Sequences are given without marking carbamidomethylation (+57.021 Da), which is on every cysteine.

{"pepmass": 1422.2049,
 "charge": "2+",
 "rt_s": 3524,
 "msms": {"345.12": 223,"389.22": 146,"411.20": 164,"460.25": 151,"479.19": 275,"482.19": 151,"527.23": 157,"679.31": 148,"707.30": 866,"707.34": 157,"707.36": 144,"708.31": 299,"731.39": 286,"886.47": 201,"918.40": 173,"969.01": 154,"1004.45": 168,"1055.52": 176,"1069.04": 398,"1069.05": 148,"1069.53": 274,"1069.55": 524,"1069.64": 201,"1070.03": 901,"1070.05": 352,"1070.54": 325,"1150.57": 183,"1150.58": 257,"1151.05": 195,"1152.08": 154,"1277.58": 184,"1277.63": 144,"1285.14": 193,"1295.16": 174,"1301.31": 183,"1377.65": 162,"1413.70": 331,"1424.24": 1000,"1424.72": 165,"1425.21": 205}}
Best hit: DLDSLYPGGPFDPLGLANDPDTLAELK, probability 0.90
Mods: none
Molecular formula: C128H195N29O44
Monoisotopic mass: 2842.3913 Da
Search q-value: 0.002
Observed mass: 2842.395 Da
Residues whose order the peaks leave open: D1-L5, P7-G9, P10-D12, P13-D19, P20-L23, E25-K27
Explained peaks: y3 at 389.22, y4 at 460.25, y8 at 886.47, y21^2+ at 1069.04, y22^2+ at 1150.58, b6 at 707.30, b9 at 918.40, b12 at 1277.58, a6 at 679.31

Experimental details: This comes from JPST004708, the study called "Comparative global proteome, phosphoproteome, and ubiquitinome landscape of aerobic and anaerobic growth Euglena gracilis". Organism of origin: Euglena gracilis. Sample details: strain: NIES-48; material: cells; treatment: anaerobic (sealed, dark, no shaking, 2 days); medium: nitrogen-free modified Cramer-Myers medium pH 3.5; extract: K-epsilon-GG ubiquitin remnant peptide enrichment; method: timsTOF HT, 60 min gradient, DDA. The peptides come from proteins digested with trypsin. Fragment m/z values are accurate only to about 0.5.